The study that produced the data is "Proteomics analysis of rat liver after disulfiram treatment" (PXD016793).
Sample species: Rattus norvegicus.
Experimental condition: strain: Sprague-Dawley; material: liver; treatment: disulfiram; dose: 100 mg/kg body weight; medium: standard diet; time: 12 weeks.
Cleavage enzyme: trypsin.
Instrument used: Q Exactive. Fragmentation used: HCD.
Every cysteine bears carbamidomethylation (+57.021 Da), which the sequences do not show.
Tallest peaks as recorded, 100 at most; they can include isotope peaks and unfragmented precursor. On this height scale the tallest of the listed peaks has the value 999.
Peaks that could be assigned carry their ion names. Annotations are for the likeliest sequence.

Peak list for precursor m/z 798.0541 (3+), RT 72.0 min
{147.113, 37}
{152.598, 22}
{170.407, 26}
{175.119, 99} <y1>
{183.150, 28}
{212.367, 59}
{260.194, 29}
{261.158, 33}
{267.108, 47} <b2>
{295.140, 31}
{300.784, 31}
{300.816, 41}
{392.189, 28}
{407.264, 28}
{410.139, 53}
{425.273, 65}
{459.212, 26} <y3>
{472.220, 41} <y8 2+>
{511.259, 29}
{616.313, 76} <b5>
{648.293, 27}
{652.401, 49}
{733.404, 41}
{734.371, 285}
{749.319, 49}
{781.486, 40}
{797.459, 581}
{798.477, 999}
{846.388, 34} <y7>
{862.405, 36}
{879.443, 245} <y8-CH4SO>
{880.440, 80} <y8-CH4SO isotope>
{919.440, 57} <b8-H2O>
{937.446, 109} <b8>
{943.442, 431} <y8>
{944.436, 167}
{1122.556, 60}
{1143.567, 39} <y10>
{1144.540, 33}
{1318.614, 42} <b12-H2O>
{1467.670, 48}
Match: HEVHLSFSPSQSLPASQTHM(ox)R (confidence 90%)
Modified residues: oxidation on M20
Calculated mass: 2391.1390 Da
Share of listed intensity explained: 31%
Bonds covered: 8 of 20
Source protein: C3 and PZP-like, alpha-2-macroglobulin domain containing 8 (Mug6, A0A8I6AG69)
Location: 559-579
Taxon: Rattus norvegicus
Observed mass: 2391.140 Da